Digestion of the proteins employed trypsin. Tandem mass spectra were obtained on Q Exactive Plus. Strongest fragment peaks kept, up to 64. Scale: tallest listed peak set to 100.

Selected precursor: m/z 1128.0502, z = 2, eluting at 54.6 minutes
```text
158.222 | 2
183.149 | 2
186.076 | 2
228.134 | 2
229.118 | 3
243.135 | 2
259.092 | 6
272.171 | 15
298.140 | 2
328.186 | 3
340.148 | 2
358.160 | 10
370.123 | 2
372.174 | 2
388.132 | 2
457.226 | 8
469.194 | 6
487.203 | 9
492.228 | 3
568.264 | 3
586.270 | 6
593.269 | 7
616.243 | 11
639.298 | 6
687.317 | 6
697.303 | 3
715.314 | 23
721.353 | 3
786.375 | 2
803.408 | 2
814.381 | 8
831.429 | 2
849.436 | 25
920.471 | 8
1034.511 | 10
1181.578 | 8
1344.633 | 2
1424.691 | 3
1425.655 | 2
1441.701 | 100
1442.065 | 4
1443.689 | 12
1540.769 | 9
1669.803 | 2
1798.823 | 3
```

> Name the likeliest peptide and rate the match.
VDLEEEVPYFNAPIFTEDK
Confidence: 90%

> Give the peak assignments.
492.228 y4; 639.298 y5 +F; 849.436 y7 +PI; 920.471 y8 +A; 1034.511 y9 +N; 1181.578 y10 +F; 1344.633 y11 +Y; 1441.701 y12 +P; 721.353 y12 2+; 1540.769 y13 +V; 1669.803 y14 +E; 328.186 b3 +VDL; 457.226 b4 +E; 586.270 b5 +E; 715.314 b6 +E; 814.381 b7 +V; 831.429 y7-H2O; 568.264 b5-H2O; 697.303 b6-H2O; 687.317 a6; 229.118 int DL; 243.135 int LE; 259.092 int EE; 340.148 int DLE-H2O; 358.160 int DLE; 370.123 int EEE-H2O; 372.174 int LEE; 388.132 int EEE; 487.203 int DLEE; 593.269 int PYFNA

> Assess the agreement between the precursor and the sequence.
With a calculated m/z of 1128.0413, the error comes to +7.8 ppm.